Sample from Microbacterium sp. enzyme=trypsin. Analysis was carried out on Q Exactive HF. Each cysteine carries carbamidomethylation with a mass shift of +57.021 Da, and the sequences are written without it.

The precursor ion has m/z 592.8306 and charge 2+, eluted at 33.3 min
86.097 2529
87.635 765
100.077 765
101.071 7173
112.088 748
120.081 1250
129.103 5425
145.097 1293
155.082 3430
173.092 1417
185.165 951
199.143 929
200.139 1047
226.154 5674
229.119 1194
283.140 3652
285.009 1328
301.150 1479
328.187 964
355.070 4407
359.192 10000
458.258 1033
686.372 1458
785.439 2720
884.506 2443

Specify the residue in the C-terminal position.
That is aspartate (D).

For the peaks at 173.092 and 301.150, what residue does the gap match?
The gap equals 128.058 and corresponds to glutamine (Q), which has a residue mass of 128.059.

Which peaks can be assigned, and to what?
359.192 is y3, 458.258 is y4, 686.372 is y6, 785.439 is y7, 884.506 is y8, 173.092 is b2, 301.150 is b3, 155.082 is b2-H2O, 283.140 is b3-H2O, 145.097 is a2, 199.143 is int VV, 226.154 is int PK, 229.119 is int VE, 328.187 is int VVE, 101.071 is immonium Q

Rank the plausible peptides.
ATQVVVEVPKD
ID confidence: 99%